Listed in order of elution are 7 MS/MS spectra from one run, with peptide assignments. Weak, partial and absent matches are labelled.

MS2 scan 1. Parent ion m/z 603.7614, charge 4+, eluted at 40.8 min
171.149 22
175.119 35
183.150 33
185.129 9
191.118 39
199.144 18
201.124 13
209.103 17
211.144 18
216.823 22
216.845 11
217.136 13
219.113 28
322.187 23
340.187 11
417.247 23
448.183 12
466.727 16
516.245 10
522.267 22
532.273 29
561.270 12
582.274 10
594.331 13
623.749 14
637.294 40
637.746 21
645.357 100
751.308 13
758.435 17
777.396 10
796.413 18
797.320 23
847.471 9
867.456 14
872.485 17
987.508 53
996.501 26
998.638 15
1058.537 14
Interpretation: FDDTVHHDC(+57.02)FINIC(+57.02)DAEFR isolated at M+1 (90%)
Precursor neutral mass: 2411.016 Da (M+1 peak) | Stretches of unproven order: F1-F10, I11-N12, A16-E17
Explained peaks:
171.149 22 unassigned
175.119 35 y1
183.150 33 unassigned
185.129 9 unassigned
191.118 39 unassigned
199.144 18 unassigned
201.124 13 unassigned
209.103 17 unassigned
211.144 18 unassigned
216.823 22 unassigned
216.845 11 unassigned
217.136 13 unassigned
219.113 28 unassigned
322.187 23 y2
340.187 11 unassigned
417.247 23 unassigned
448.183 12 unassigned
466.727 16 unassigned
516.245 10 unassigned
522.267 22 y4
532.273 29 unassigned
561.270 12 unassigned
582.274 10 unassigned
594.331 13 unassigned
623.749 14 unassigned
637.294 40 y5
637.746 21 b10++
645.357 100 unassigned
751.308 13 b12++
758.435 17 unassigned
777.396 10 unassigned
796.413 18 unassigned
797.320 23 y6
847.471 9 unassigned
867.456 14 unassigned
872.485 17 unassigned
987.508 53 unassigned
996.501 26 unassigned
998.638 15 unassigned
1058.537 14 unassigned

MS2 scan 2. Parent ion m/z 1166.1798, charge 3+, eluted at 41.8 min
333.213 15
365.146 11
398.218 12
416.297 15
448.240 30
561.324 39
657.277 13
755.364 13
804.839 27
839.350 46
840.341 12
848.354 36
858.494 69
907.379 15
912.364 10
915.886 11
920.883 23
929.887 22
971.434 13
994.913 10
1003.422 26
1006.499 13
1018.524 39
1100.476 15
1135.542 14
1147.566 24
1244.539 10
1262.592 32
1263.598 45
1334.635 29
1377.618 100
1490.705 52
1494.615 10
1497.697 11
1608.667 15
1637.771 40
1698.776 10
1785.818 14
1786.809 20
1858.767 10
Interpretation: IFHGYHTDEGSSYNSYFIDDEC(+57.02)PTVIDSVK isolated at M+1 (99%)
Precursor neutral mass: 3495.518 Da (M+1 peak) | Stretches of unproven order: I1-H3, G4-H6, T7-D8, G10-S11, S12-Y13, P23-V25, S28-K30
Explained peaks:
333.213 15 y3
365.146 11 int(SYN)
398.218 12 b3
416.297 15 unassigned
448.240 30 y4
561.324 39 y5
657.277 13 b12-H2O++
755.364 13 b6
804.839 27 b14++
839.350 46 b15-H2O++
840.341 12 unassigned
848.354 36 b15++
858.494 69 y8
907.379 15 unassigned
912.364 10 unassigned
915.886 11 unassigned
920.883 23 b16-H2O++
929.887 22 b16++
971.434 13 b8
994.913 10 b17-NH3++
1003.422 26 b17++
1006.499 13 unassigned
1018.524 39 y9
1100.476 15 b9
1135.542 14 unassigned
1147.566 24 y10
1244.539 10 b11
1262.592 32 y11
1263.598 45 y11 M+1
1334.635 29 unassigned
1377.618 100 y12
1490.705 52 y13
1494.615 10 b13
1497.697 11 unassigned
1608.667 15 b14
1637.771 40 y14
1698.776 10 unassigned
1785.818 14 unassigned
1786.809 20 unassigned
1858.767 10 b16

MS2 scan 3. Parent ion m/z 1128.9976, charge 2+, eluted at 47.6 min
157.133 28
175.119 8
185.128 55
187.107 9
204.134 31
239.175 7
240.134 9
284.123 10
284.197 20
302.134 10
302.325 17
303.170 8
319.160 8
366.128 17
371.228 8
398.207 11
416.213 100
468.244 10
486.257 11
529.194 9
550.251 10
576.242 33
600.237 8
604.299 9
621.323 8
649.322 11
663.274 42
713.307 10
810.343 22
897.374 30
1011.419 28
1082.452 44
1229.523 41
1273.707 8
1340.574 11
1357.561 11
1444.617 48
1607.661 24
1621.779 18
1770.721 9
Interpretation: ALVSDYYSQFANSFSC(+57.02)PDGK isolated at M+1 (99%)
Precursor neutral mass: 2255.981 Da (M+1 peak) | Stretches of unproven order: A1-L2, S8-Q9, G19-K20
Explained peaks:
157.133 28 a2
175.119 8 unassigned
185.128 55 b2
187.107 9 y2-NH3
204.134 31 y2
239.175 7 unassigned
240.134 9 unassigned
284.123 10 unassigned
284.197 20 b3
302.134 10 y3-NH3
302.325 17 unassigned
303.170 8 unassigned
319.160 8 y3
366.128 17 int(SDY)
371.228 8 b4
398.207 11 y4-H2O
416.213 100 y4
468.244 10 b5-H2O
486.257 11 b5
529.194 9 int(SDYY)
550.251 10 unassigned
576.242 33 y5
600.237 8 unassigned
604.299 9 unassigned
621.323 8 a6
649.322 11 b6
663.274 42 y6
713.307 10 unassigned
810.343 22 y7
897.374 30 y8
1011.419 28 y9
1082.452 44 y10
1229.523 41 y11
1273.707 8 unassigned
1340.574 11 unassigned
1357.561 11 unassigned
1444.617 48 y13
1607.661 24 y14
1621.779 18 unassigned
1770.721 9 y15

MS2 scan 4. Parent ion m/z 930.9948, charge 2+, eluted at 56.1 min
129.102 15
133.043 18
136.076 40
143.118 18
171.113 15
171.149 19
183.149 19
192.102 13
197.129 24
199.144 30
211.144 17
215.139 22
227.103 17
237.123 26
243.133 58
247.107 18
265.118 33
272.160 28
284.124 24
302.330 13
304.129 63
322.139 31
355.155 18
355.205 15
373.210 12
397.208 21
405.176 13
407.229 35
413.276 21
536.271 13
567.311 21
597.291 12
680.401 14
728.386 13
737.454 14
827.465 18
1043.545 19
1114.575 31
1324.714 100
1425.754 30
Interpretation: YTGITPLATDFLGISYK isolated at M+1 (99%)
Precursor neutral mass: 1859.975 Da (M+1 peak) | Stretches of unproven order: Y1-T2, P6-L7, T9-D10, G13-I14, S15-K17
Explained peaks:
129.102 15 y1-H2O
133.043 18 unassigned
136.076 40 Y immonium
143.118 18 int(GI-CO)
171.113 15 int(GI)
171.149 19 unassigned
183.149 19 int(PL-CO)
192.102 13 unassigned
197.129 24 int(IT-H2O)
199.144 30 unassigned
211.144 17 int(PL)
215.139 22 int(IT)
227.103 17 unassigned
237.123 26 a2
243.133 58 unassigned
247.107 18 b2-H2O
265.118 33 b2
272.160 28 int(TGI)
284.124 24 unassigned
302.330 13 unassigned
304.129 63 b3-H2O
322.139 31 b3
355.155 18 unassigned
355.205 15 unassigned
373.210 12 int(TGIT)
397.208 21 y3
405.176 13 unassigned
407.229 35 unassigned
413.276 21 unassigned
536.271 13 b5
567.311 21 y5
597.291 12 unassigned
680.401 14 y6
728.386 13 unassigned
737.454 14 unassigned
827.465 18 y7
1043.545 19 y9
1114.575 31 y10
1324.714 100 y12
1425.754 30 y13

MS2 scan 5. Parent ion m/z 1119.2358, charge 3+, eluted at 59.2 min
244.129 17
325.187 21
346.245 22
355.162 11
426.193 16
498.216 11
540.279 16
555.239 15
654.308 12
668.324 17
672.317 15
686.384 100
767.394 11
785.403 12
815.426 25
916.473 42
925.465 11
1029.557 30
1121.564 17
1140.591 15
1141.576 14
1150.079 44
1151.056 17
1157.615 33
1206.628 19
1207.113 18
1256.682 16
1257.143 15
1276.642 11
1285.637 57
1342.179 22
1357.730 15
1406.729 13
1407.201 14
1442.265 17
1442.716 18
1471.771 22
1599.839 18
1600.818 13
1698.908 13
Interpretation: GVSVEAELGTLGGIEEDVQNTVQLTEPQDAKK isolated at M+1 (99%)
Precursor neutral mass: 3354.686 Da (M+1 peak) | Stretches of unproven order: G1-S3, V4-A6, G13-D17, P27-D29, A30-K32
Explained peaks:
244.129 17 b3
325.187 21 b4-H2O
346.245 22 y3
355.162 11 int(EPQ)
426.193 16 unassigned
498.216 11 unassigned
540.279 16 int(PQDAK)
555.239 15 unassigned
654.308 12 b7-H2O
668.324 17 unassigned
672.317 15 b7
686.384 100 y6
767.394 11 b8-H2O
785.403 12 b8
815.426 25 y7
916.473 42 y8
925.465 11 b10-H2O
1029.557 30 y9
1121.564 17 y20++
1140.591 15 y10-NH3
1141.576 14 y21-NH3++
1150.079 44 y21++
1151.056 17 unassigned
1157.615 33 y10
1206.628 19 y22++
1207.113 18 unassigned
1256.682 16 y11
1257.143 15 y23++
1276.642 11 y24-H2O++
1285.637 57 y24++
1342.179 22 y25++
1357.730 15 y12
1406.729 13 y26++
1407.201 14 unassigned
1442.265 17 unassigned
1442.716 18 unassigned
1471.771 22 y13
1599.839 18 y14
1600.818 13 unassigned
1698.908 13 y15

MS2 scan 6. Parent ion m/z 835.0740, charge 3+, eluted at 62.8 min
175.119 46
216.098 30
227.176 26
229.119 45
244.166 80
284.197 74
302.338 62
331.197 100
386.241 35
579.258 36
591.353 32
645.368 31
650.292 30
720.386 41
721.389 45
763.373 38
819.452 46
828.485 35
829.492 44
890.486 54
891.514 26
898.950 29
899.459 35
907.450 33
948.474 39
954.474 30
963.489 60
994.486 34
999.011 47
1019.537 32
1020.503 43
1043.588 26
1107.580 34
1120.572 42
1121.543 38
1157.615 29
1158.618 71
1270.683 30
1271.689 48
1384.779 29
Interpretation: YSQDLVDLINSM(+15.99)LSFDSSARPK isolated at M+1 (65%) or YSQ(+0.98)DLVDLINSM(+15.99)LSFDSSARPK (25%)
The extra dalton could be deamidation or an isotope peak.
Precursor neutral mass: 2502.200 Da (M+1 peak)
Explained peaks (best match):
175.119 46 unassigned
216.098 30 unassigned
227.176 26 unassigned
229.119 45 unassigned
244.166 80 y2
284.197 74 unassigned
302.338 62 unassigned
331.197 100 unassigned
386.241 35 unassigned
579.258 36 unassigned
591.353 32 unassigned
645.368 31 y6
650.292 30 unassigned
720.386 41 unassigned
721.389 45 unassigned
763.373 38 unassigned
819.452 46 unassigned
828.485 35 unassigned
829.492 44 unassigned
890.486 54 unassigned
891.514 26 unassigned
898.950 29 y16++
899.459 35 y16++ M+1
907.450 33 y8
948.474 39 y17++
954.474 30 unassigned
963.489 60 unassigned
994.486 34 y9
999.011 47 unassigned
1019.537 32 unassigned
1020.503 43 unassigned
1043.588 26 unassigned
1107.580 34 y10
1120.572 42 unassigned
1121.543 38 b20-NH3++
1157.615 29 unassigned
1158.618 71 unassigned
1270.683 30 unassigned
1271.689 48 unassigned
1384.779 29 unassigned

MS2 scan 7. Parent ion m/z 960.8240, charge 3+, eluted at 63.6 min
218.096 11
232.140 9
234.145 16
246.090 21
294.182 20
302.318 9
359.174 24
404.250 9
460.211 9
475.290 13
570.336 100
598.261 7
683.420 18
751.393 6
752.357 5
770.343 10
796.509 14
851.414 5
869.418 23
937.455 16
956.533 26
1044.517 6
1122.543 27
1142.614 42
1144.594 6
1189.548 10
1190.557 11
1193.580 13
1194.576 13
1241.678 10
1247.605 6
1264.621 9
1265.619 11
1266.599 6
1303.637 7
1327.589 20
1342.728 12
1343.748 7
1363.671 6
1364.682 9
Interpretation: HTDLMTAVTENNPLTVWC(+57.02)LIPLQGR isolated at M+1 (99%)
Precursor neutral mass: 2879.450 Da (M+1 peak) | Stretches of unproven order: H1-M5, T6-A7, T9-N12, P13-L14, P21-Q23, G24-R25
Explained peaks:
218.096 11 unassigned
232.140 9 y2
234.145 16 unassigned
246.090 21 unassigned
294.182 20 unassigned
302.318 9 unassigned
359.174 24 unassigned
404.250 9 unassigned
460.211 9 unassigned
475.290 13 unassigned
570.336 100 y5
598.261 7 b5
683.420 18 y6
751.393 6 unassigned
752.357 5 unassigned
770.343 10 b7
796.509 14 y7
851.414 5 b8-H2O
869.418 23 b8
937.455 16 unassigned
956.533 26 y8
1044.517 6 unassigned
1122.543 27 unassigned
1142.614 42 y9
1144.594 6 unassigned
1189.548 10 unassigned
1190.557 11 unassigned
1193.580 13 unassigned
1194.576 13 unassigned
1241.678 10 y10
1247.605 6 unassigned
1264.621 9 unassigned
1265.619 11 unassigned
1266.599 6 unassigned
1303.637 7 unassigned
1327.589 20 b12
1342.728 12 y11
1343.748 7 unassigned
1363.671 6 unassigned
1364.682 9 unassigned

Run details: Organism(s): Giardia duodenalis assemblage B. The sample: strain: WBC6; material: trophozoites; genotype: wild type (untransfected); medium: modified TYI-S-33. Digested with trypsin. Instrument = Q Exactive HF; fragmentation = HCD.